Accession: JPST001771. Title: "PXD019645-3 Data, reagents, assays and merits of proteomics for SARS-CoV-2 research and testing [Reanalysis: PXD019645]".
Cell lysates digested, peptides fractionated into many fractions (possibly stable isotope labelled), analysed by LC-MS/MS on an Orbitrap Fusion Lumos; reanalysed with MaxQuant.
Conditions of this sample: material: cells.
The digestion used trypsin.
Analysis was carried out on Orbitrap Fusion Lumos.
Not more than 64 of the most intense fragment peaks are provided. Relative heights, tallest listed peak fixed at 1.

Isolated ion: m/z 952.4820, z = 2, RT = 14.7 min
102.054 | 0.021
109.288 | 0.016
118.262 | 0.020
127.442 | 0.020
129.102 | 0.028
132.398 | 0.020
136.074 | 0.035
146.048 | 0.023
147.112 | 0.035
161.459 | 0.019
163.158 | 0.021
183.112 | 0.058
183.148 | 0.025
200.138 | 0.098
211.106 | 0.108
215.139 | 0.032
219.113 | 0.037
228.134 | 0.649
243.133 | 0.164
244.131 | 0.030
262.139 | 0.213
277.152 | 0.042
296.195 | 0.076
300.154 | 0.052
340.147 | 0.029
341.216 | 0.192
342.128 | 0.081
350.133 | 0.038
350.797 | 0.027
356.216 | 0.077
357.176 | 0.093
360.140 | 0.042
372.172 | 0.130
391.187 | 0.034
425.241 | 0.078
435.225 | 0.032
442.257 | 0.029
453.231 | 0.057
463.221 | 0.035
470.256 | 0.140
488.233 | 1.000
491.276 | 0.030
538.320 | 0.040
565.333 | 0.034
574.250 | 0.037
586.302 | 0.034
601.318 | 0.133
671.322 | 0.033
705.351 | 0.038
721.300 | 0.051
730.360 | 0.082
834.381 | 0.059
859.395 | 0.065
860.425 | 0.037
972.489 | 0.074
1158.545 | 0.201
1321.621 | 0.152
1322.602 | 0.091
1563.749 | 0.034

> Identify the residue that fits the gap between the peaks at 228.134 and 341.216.
The match is leucine or isoleucine (L/I): gap 113.082, residue mass 113.084.

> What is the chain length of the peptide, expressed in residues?
It contains 16 residues.

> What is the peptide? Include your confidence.
LNLELYGELEELPEDK
Estimated probability: 0.99

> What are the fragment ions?
- 488.23: y4
- 228.13: b2
- 262.14: y2
- 1158.55: y10
- 341.22: b3
- 243.13: internal LE
- 1321.62: y11
- 470.26: b4
- 601.32: y5
- 211.11: b2-NH3
- 200.14: a2
- 357.18: internal NLE
- 730.36: y6
- 342.13: internal PED
- 356.22: internal LEL
- 972.49: y8
- 859.40: y7
- 453.23: b4-NH3
- 300.15: internal GEL
- 277.15: internal LY
- 350.13: internal YGE
- 463.22: internal ELYG
- 147.11: y1
- 136.07: Imm-Y
- 1563.75: y13
- 565.33: b5-H2O
- 391.19: y3
- 215.14: internal LE-CO
- 244.13: y2-H2O
- 129.10: y1-H2O
- 102.05: Imm-E

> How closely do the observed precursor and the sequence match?
Error in ppm: +1.7 (calculated m/z 952.4804).